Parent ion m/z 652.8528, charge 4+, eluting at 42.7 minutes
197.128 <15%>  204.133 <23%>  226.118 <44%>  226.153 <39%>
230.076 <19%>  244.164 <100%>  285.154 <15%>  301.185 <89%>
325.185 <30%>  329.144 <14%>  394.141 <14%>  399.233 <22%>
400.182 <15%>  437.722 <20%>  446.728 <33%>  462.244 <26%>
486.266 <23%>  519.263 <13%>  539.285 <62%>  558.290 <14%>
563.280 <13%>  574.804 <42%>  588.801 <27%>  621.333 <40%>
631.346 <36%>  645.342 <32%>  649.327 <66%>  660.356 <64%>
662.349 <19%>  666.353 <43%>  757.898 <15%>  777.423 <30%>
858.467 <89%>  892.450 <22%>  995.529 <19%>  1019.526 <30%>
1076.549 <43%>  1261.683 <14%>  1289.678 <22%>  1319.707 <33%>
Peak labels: 244.164: y2 | 858.467: y7 | 649.327: b5 | 660.356: y11++ | 539.285: y9-NH3++ | 226.118: internal PQ | 621.333: a5 | 226.153: y2-H2O | 1319.707: y11 | 446.728: b7++ | 645.342: b12++ | 777.423: b6 | 325.185: internal PQV | 588.801: b11++ | 462.244: internal PQVH | 486.266: b4 | 1289.678: b12 | 892.450: b7 | 399.233: b3 | 437.722: b7-H2O++ | 662.349: y5 | 995.529: y8 | 230.076: internal DGG | 285.154: internal GGVA | 197.128: internal PV | 757.898: b14++ | 329.144: internal DGGV | 1261.683: a12 | 563.280: y4
Putative peptide: RIESYKDGGVAIPQVHPVVFD(cam)PK (confidence 70%)
Observed mass: 2607.382 Da

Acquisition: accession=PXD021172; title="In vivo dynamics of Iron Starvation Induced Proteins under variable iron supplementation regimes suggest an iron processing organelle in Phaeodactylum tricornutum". Biological source: Phaeodactylum tricornutum. Conditions of this sample: material: cells. The protease used was trypsin. The mass spectrometer used for acquisition was Q Exactive Plus.